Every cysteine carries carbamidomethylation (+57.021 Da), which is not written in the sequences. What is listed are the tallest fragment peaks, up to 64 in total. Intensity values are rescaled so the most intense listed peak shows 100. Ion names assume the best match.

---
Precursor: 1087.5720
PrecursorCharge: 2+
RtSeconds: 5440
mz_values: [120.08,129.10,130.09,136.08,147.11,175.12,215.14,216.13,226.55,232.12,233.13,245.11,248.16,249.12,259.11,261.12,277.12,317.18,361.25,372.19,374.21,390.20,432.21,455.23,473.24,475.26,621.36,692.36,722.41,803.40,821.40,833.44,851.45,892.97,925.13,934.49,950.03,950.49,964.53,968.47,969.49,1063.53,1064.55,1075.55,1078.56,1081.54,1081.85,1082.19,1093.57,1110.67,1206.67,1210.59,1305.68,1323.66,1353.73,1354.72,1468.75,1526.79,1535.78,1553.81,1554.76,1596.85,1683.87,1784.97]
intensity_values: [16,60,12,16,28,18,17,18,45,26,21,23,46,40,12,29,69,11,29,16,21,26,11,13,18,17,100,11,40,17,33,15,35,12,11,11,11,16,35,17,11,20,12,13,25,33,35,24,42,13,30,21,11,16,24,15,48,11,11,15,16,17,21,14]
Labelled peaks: 147.11 y1+; 248.16 y2+; 361.25 y3+; 621.36 y5+; 722.41 y6+; 851.45 y7+; 964.53 y8+; 1093.57 y9+; 1206.67 y10+; 1353.73 y11+; 1468.75 y12+; 1596.85 y13+; 1683.87 y14+; 892.97 y15++; 277.12 b2+; 390.20 b3+; 821.40 b7+; 968.47 b8+; 1210.59 b10+; 129.10 y1-H2O+; 130.09 y1-NH3+; 833.44 y7-H2O+; 259.11 b2-H2O+; 372.19 b3-H2O+; 473.24 b4-H2O+; 803.40 b7-H2O+; 1305.68 b11-H2O+; 1535.78 b13-H2O+; 249.12 a2+; 1078.56 prec-H2O++; 215.14 internal-LT; 216.13 internal-SK; 233.13 internal-PY-CO; 261.12 internal-PY; 317.18 internal-TSK; 374.21 internal-PYL; 432.21 internal-TSKD; 475.26 internal-TPYL; 120.08 immonium F; 136.08 immonium Y
Rank 1: EFLTSKDFLEIETPYLTK
Probability: 0.99
Formula: C102H156N20O32
Theoretical neutral mass: 2173.1195 Da
Share of listed intensity explained: 72%
Bonds covered: 15 of 17
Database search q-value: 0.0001
Organism: Fervidobacterium pennivorans

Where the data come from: Species: Fervidobacterium pennivorans DSM 9078. Cleavage enzyme: trypsin. MS used: Orbitrap Exploris 480.